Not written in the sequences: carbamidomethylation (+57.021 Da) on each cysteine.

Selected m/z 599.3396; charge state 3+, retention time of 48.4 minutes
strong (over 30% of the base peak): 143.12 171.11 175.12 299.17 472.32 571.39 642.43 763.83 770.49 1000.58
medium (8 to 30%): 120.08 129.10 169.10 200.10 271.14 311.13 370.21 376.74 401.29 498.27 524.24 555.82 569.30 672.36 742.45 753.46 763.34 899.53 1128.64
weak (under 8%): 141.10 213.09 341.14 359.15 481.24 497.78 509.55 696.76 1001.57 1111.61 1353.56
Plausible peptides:
1) GLQAQAVQTEQAVALLR | 0.99
Formula: C77H134N24O25 | Share of listed intensity explained: 69% | Cleavages seen: 14 of 16 | Neutral mass: 1794.997 Da | Order taken from the database: G1-L2
Interpreted peaks: 143.12 a2, 171.11 b2, 175.12 y1, 200.10 int QA, 271.14 int AQA, 299.17 b3, 370.21 b4, 401.29 y3, 472.32 y4, 481.24 b5-17, 498.27 b5, 555.82 y10-18^2+, 569.30 b6, 571.39 y5, 642.43 y6, 753.46 y7-17, 770.49 y7, 899.53 y8, 1000.58 y9, 1111.61 y10-17, 1128.64 y10

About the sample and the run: This one is from Homo sapiens. Fragmented by HCD.